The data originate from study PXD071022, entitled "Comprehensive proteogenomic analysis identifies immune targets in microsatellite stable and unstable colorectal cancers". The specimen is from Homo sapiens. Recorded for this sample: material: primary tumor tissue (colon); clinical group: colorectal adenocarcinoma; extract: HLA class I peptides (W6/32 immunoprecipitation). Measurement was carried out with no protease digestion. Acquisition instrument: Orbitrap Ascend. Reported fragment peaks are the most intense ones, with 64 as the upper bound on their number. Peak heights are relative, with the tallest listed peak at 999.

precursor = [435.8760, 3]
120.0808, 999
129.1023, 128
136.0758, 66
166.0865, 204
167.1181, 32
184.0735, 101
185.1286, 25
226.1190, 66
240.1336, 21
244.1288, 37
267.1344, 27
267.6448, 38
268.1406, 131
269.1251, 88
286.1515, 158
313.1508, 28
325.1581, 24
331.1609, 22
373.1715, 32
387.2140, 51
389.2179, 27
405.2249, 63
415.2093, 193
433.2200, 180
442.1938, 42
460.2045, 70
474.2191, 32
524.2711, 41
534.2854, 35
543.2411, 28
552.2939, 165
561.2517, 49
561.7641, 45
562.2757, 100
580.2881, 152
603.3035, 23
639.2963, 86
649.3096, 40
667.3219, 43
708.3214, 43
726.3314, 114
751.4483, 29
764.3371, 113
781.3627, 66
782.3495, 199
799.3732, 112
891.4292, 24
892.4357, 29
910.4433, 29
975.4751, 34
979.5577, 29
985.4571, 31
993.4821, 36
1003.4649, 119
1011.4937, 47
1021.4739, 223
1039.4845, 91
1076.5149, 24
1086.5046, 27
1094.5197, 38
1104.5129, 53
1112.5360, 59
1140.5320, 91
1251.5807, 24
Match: ERFFSDKETF
ID confidence: 0.99
Could also be: n/a
Monoisotopic mass: 1304.6037 Da
Explained intensity: 74%
Neutral mass: 1304.606 Da
Residues the ladder does not order: E1-R2
Peaks accounted for: 120.0808 [F immonium], 166.0865 [y1], 244.1288 [internal DK], 267.1344 [y2], 268.1406 [b2-H2O], 269.1251 [b2-NH3], 286.1515 [b2], 313.1508 [internal SDK-H2O], 325.1581 [b5-H2O++], 331.1609 [internal SDK], 373.1715 [internal DKE], 405.2249 [a3], 415.2093 [b3-H2O], 433.2200 [b3], 460.2045 [internal SDKE], 474.2191 [internal DKET], 524.2711 [y4], 552.2939 [a4], 561.7641 [b9-H2O++], 562.2757 [b4-H2O], 580.2881 [b4], 639.2963 [y5], 649.3096 [b5-H2O], 667.3219 [b5], 708.3214 [y6-H2O], 726.3314 [y6], 764.3371 [b6-H2O], 782.3495 [b6], 892.4357 [b7-H2O], 910.4433 [b7], 1011.4937 [a8], 1021.4739 [b8-H2O], 1039.4845 [b8], 1112.5360 [a9], 1140.5320 [b9]